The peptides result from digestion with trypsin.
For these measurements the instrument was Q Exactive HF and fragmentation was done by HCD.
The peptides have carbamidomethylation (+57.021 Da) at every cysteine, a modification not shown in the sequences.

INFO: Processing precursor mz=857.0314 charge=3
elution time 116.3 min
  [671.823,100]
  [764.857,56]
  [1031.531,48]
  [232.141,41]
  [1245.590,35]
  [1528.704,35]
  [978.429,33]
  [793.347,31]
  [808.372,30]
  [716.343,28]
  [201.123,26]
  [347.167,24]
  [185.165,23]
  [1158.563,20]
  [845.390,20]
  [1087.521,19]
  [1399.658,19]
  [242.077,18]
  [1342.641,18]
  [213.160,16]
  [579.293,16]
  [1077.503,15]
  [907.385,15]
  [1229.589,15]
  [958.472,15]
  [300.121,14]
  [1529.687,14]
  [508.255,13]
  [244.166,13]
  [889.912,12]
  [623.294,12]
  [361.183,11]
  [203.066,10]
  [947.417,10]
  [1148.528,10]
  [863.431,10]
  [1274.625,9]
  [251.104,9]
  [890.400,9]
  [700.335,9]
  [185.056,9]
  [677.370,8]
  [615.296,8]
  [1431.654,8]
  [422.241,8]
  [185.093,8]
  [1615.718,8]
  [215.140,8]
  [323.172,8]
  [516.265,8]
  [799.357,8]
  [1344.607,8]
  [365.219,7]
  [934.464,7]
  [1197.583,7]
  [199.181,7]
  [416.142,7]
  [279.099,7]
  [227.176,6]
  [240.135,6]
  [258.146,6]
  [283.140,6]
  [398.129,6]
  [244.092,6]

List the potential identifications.
DSGSSNGADYSPSDAAELEHAFGER
Posterior probability: 0.99

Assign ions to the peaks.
{"185.056": "b2-18", "203.066": "b2", "242.077": "b3-18", "244.092": "int(GAD)", "300.121": "int(PSD)", "361.183": "y3", "416.142": "b5-18", "508.255": "y4", "579.293": "y5", "615.296": "y11^2", "716.343": "y6", "764.857": "y14^2", "799.357": "y15-18^2", "808.372": "y15^2", "845.390": "y7", "889.912": "y16^2", "947.417": "y17^2", "958.472": "y8", "1087.521": "y9", "1158.563": "y10", "1229.589": "y11", "1344.607": "y12", "1431.654": "y13", "1528.704": "y14", "1615.718": "y15"}

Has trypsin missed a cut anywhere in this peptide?
No site was missed.

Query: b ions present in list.
b2.

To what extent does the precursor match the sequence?
The computed m/z is 857.0285; the error is therefore +3.4 ppm.